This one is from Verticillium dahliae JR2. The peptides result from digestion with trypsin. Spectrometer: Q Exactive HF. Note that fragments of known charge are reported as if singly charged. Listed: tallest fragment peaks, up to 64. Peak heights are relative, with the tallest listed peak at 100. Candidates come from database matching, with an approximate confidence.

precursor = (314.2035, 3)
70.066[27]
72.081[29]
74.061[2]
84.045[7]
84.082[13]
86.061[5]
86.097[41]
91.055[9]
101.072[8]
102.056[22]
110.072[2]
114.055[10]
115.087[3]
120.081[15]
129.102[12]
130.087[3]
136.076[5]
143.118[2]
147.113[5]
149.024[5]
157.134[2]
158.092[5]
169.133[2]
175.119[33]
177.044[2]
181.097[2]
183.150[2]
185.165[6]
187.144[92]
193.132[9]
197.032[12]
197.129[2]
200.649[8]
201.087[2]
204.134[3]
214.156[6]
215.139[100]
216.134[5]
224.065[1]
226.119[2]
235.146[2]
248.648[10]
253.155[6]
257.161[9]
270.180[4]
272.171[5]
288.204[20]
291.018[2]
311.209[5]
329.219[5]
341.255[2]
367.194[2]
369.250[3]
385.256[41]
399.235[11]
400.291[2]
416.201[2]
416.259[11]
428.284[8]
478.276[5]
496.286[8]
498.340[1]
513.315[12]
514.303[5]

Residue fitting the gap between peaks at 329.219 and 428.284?
Gap: 99.065 | Match: valine (V) | Residue mass: 99.068

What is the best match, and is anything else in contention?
{"SKLVPQLR": "99%"}

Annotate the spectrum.
86.097 [imm(L/I)], 175.119 [y1], 72.081 [imm(V)], 70.066 [imm(P)], 288.204 [y2], 84.082 [imm(K-NH3)], 513.315 [y4], 399.235 [y3-NH3], 416.259 [y3], 248.648 [y4-NH3^2], 257.161 [y4^2], 496.286 [y4-NH3], 101.072 [imm(Q)], 428.284 [b4], 84.045 [imm(Q-NH3)], 329.219 [b3], 216.134 [b2], 158.092 [y1-NH3], 311.209 [b3-H2O], 341.255 [internal KLV], 400.291 [a4]

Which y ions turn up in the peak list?
y1, y2, y3 and y4.

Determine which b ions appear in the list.
b2, b3 and b4.

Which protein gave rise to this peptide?
Activator of Hsp90 ATPase AHSA1-like N-terminal domain-containing protein (BJF96_g2998, A0A2J8EUH5), residues 123 to 130.

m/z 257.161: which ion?
m/z 257.161 is labelled y4^2, which refers to the last 4 residues (PQLR), charge 2+.